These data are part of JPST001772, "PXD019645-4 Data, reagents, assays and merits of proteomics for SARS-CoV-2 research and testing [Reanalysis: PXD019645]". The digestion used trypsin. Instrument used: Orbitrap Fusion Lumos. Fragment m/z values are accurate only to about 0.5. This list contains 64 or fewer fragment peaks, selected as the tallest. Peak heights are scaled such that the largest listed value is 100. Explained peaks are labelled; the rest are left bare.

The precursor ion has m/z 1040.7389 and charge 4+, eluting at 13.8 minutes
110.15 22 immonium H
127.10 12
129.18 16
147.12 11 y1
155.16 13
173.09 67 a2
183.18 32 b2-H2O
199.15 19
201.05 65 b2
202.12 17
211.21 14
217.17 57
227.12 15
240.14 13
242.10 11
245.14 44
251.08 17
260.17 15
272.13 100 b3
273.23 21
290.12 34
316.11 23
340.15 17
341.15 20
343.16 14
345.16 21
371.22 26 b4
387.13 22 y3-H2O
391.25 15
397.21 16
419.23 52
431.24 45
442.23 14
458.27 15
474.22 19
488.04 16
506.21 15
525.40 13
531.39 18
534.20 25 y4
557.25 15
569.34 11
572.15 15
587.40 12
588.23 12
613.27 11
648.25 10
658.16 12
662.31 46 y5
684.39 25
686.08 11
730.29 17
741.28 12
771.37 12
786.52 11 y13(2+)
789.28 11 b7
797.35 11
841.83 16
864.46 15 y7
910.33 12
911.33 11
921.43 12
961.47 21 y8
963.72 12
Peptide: SLAVC[Carbamidomethyl]EESSTPFADGPLETQDIIQLHISC[Carbamidomethyl]PSDKEEEK
P(correct): 0.90
Chemical formula: C176H279N45O67S2
Mass error: +0.4 ppm
Intensity explained: 35%
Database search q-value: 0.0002
Neutral mass: 4158.926 Da
Stretches of unproven order: S1-L2, C5-E7, S8-Q24, L25-C29, S31-D32